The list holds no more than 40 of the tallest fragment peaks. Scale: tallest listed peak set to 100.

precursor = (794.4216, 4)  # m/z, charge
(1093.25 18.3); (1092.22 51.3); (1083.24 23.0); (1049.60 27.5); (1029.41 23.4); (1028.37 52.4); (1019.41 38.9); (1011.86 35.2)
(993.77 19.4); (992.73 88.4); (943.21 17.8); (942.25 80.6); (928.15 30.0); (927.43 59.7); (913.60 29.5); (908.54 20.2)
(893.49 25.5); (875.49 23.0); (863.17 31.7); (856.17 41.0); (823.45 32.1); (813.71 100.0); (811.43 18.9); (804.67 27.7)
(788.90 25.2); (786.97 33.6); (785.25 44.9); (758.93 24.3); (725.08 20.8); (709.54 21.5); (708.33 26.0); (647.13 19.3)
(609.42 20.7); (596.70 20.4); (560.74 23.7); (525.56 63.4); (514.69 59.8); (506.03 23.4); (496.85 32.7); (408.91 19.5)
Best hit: AAGPVGGVVGGAVGAATGTVGGVLGVDPDARREER
How sure: highly likely
Chemical formula: C133H224N44O46 | Theoretical neutral mass: 3173.6541 Da | Error: +1.0 ppm | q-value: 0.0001 | Observed mass: 3173.657 Da | Stretches of unproven order: G3-V5, G7-V8, G10-A12, A15-T17, G21-D29, A30-R35
Assigned peaks: 408.91 = y6(2+) | 609.42 = b8 | 647.13 = b17(2+) | 708.33 = b9 | 785.25 = y24(3+) or y14(2+) | 813.71 = y15(2+) | 823.45 = y26(3+) or b22-H2O(2+) | 856.17 = y27(3+) | 863.17 = y16(2+) | 875.49 = b12-H2O | 893.49 = b12 | 908.54 = y29(3+) | 913.60 = y17(2+) | 927.43 = y30(3+) | 942.25 = y18(2+) | 1011.86 = y33(3+) | 1028.37 = y8 or y20(2+) | 1049.60 = b14 | 1083.24 = y22-H2O(2+) | 1092.22 = y22(2+)

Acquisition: The sample analysed here came from Methylorubrum extorquens PA1. The sample: strain: PA1; material: bacterial cells; setting: in planta (Arabidopsis thaliana phyllosphere). The enzyme used for digestion was trypsin. The fragmentation method was HCD, and the measurements were made on Orbitrap Fusion. Expect fragment mass errors of up to 0.5 m/z.